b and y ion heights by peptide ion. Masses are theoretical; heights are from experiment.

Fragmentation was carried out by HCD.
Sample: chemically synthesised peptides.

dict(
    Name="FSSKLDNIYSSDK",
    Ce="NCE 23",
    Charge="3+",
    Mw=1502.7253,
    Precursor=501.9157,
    MZ=[147.1128, 218.6055, 235.1077, 262.1397, 300.1372, 339.6765, 349.1718, 356.6792, 396.6980, 436.2038, 453.2400, 534.7717, 563.3188, 591.8037, 599.2672, 635.3197, 678.3457, 678.8357, 712.3512, 792.3887, 826.3941, 905.4727, 941.4211, 1054.5051],
    rel_int=[4, 1, 17, 3, 22, 3, 7, 6, 13, 51, 11, 2, 1, 3, 100, 48, 4, 60, 5, 38, 2, 13, 1, 2],
    assignment=["y1", "y4++", "b2", "y2", "y5++", "b6++", "y3", "y6++", "b7++", "y4", "b8++", "b9++", "b5", "y10++", "y5", "y11++", "b6", "y12++", "y6", "b7", "y7", "b8", "y8", "y9"]
)

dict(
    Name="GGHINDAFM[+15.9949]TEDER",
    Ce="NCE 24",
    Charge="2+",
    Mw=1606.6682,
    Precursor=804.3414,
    MZ=[175.1190, 252.1091, 304.1616, 365.1932, 419.1885, 479.2361, 548.2311, 594.2631, 649.2787, 665.3002, 678.7905, 747.3199, 775.8306, 796.3141, 812.3686, 943.3826, 959.4040, 1014.4197, 1060.4517, 1129.4467, 1189.4943, 1243.4895, 1304.5212, 1356.5736, 1433.5638],
    rel_int=[10, 100, 65, 70, 10, 25, 5, 29, 15, 22, 2, 78, 5, 57, 18, 26, 9, 31, 4, 27, 6, 90, 28, 33, 5],
    assignment=["y1", "b3", "y2", "b4", "y3", "b5", "y4", "b6", "y5", "b7", "y11++", "y12++", "y13++", "y6", "b8", "y7", "b9", "y8", "b10", "y9", "b11", "y10", "b12", "y11", "b13"]
)

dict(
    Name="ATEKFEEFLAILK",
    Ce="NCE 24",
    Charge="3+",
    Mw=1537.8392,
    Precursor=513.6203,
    MZ=[147.1128, 173.0921, 222.6627, 260.1969, 279.2047, 352.7389, 353.6740, 373.2809, 418.1953, 430.2296, 444.3181, 491.7295, 548.2715, 557.4021, 577.2980, 583.7900, 619.3632, 640.3321, 683.8845, 704.4705, 706.3406, 734.4083, 833.5131, 835.3832, 962.5557, 982.4517, 1095.5356, 1109.6241, 1166.5729],
    rel_int=[10, 33, 1, 18, 10, 14, 5, 16, 10, 2, 75, 7, 5, 55, 4, 3, 19, 1, 100, 39, 14, 68, 13, 46, 5, 29, 1, 13, 3],
    assignment=["y1", "b2", "y4++", "y2", "y5++", "y6++", "b6++", "y3", "b7++", "b4", "y4", "b8++", "b9++", "y5", "b5", "b10++", "y10++", "b11++", "y11++", "y6", "b6", "y12++", "y7", "b7", "y8", "b8", "b9", "y9", "b10"]
)

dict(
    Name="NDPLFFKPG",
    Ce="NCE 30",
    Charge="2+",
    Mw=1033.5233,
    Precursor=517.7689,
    MZ=[173.0921, 230.0771, 301.1870, 327.1299, 354.7076, 403.2340, 440.2140, 448.2554, 460.7475, 587.2824, 595.3239, 708.4079, 734.3508, 805.4607, 920.4876],
    rel_int=[38, 31, 19, 12, 2, 100, 3, 15, 3, 3, 45, 17, 3, 27, 2],
    assignment=["y2", "b2", "y3", "b3", "y6++", "y7++", "b4", "y4", "y8++", "b5", "y5", "y6", "b6", "y7", "y8"]
)

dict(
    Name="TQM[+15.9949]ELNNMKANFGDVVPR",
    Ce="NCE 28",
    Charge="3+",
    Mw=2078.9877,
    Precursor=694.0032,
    MZ=[175.1190, 230.1135, 272.1717, 371.2401, 377.1489, 395.2163, 470.3085, 506.1915, 551.8038, 585.3355, 589.2706, 617.3240, 619.2756, 642.3569, 646.2921, 674.3455, 731.3670, 787.9090, 789.4254, 852.4303, 903.4683, 925.9480, 974.5054, 1102.6003],
    rel_int=[5, 52, 14, 6, 5, 2, 17, 5, 3, 7, 2, 3, 2, 37, 2, 9, 29, 25, 18, 40, 18, 100, 25, 10],
    assignment=["y1", "b2", "y2", "y3", "b3", "y7++", "y4", "b4", "y10++", "y5", "b10++", "y11++", "b5", "y6", "b11++", "y12++", "y13++", "y14++", "y7", "y15++", "y8", "y16++", "y9", "y10"]
)

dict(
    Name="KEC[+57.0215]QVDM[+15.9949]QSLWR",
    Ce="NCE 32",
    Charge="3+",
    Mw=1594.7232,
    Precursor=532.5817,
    MZ=[175.1190, 237.6448, 258.1448, 273.6207, 323.1549, 361.1983, 380.6683, 418.1755, 418.7078, 454.1860, 474.2823, 476.2213, 546.2341, 561.3143, 561.7313, 645.3025, 689.3729, 760.3294, 836.4083, 907.3648, 951.4353],
    rel_int=[24, 2, 4, 3, 3, 43, 8, 10, 8, 8, 56, 3, 30, 100, 4, 27, 51, 50, 9, 8, 12],
    assignment=["y1", "y3++", "b2", "b4++", "b5++", "y2", "b6++", "b3", "y6++", "b7++", "y3", "y7++", "b4", "y4", "b9++", "b5", "y5", "b6", "y6", "b7", "y7"]
)

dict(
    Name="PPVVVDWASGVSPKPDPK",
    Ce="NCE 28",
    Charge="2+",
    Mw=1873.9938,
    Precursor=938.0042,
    MZ=[147.1128, 244.1656, 294.1812, 393.2496, 456.2453, 492.3181, 607.3450, 681.3930, 768.4250, 793.4243, 816.4250, 864.4614, 889.4778, 1011.5469, 1082.5841, 1107.5834, 1194.6154, 1268.6633, 1383.6903, 1419.7631, 1482.7587, 1581.8271, 1631.8428],
    rel_int=[2, 79, 12, 16, 17, 13, 16, 9, 10, 3, 100, 4, 11, 4, 8, 5, 10, 9, 5, 3, 5, 4, 17],
    assignment=["y1", "y2", "b3", "b4", "y4", "b5", "b6", "y6", "y7", "b7", "b16++", "b8", "y17++", "y10", "y11", "b11", "b12", "y12", "y13", "b14", "y14", "y15", "b16"]
)